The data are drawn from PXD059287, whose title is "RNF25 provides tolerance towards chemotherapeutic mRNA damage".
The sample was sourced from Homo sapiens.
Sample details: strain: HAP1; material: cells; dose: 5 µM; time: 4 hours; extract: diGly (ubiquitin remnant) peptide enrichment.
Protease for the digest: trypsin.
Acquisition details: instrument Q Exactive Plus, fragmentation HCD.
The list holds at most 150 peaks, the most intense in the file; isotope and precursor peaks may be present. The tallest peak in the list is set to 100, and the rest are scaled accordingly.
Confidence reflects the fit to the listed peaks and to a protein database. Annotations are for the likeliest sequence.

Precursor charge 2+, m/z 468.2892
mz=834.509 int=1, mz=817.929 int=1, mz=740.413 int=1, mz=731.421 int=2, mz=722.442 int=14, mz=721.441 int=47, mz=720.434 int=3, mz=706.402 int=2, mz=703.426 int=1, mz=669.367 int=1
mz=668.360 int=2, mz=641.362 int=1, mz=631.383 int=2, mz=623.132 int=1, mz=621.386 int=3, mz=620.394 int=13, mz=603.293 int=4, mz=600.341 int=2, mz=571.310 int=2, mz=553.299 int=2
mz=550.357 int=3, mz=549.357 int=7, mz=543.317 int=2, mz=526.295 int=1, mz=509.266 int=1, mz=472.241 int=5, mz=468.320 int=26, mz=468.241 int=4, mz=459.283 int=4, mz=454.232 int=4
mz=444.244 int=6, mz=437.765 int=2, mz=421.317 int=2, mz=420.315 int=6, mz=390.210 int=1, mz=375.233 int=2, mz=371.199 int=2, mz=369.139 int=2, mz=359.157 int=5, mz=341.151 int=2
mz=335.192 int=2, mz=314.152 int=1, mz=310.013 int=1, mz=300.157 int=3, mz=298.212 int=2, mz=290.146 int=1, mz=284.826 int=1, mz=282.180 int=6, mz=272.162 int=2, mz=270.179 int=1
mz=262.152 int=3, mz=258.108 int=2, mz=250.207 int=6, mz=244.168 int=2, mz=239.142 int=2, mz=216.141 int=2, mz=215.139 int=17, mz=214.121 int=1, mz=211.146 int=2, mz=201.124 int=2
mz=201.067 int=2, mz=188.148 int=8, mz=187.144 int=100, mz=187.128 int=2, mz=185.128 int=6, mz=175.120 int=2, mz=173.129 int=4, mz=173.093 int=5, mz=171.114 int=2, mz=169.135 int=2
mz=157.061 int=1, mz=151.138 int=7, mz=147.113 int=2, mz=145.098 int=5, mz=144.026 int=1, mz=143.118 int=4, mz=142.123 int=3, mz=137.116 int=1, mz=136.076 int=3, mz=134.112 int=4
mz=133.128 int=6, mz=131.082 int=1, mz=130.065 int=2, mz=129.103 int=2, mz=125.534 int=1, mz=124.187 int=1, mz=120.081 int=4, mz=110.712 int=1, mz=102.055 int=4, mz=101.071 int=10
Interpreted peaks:
- imm E, 102.055
- y1-H2O, 133.128
- y1-NH3, 134.112
- int(GL-CO), 143.118
- int(TA-CO), 145.098
- y1, 151.138
- int(GL), 171.114
- int(TA), 173.093
- a2, 187.144
- a2 isotope, 188.148
- b2, 215.139
- b2 isotope, 216.141
- y2, 250.207
- int(AEG), 258.108
- int(GLV), 270.179
- int(EGL), 300.157
- int(TAEG), 359.157
- y4, 420.315
- y4 isotope, 421.317
- precursor-H2O 2+, 459.283
- y5, 549.357
- y5 isotope, 550.357
- y6, 620.394
- b7-H2O, 668.360
- b7-H2O isotope, 669.367
- y7-H2O, 703.426
- y7, 721.441
- y7 isotope, 722.442
First choice: TLTAEGLVK[+4.0251]
ID confidence: very high
PTMs: a SILAC label on K9
Calculated monoisotopic mass: 934.5637 Da
Bonds covered: 6 of 8
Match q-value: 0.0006
Organism: Homo sapiens
Precursor neutral mass: 934.564 Da
Residues the ladder does not order: T1-L2, G6-L7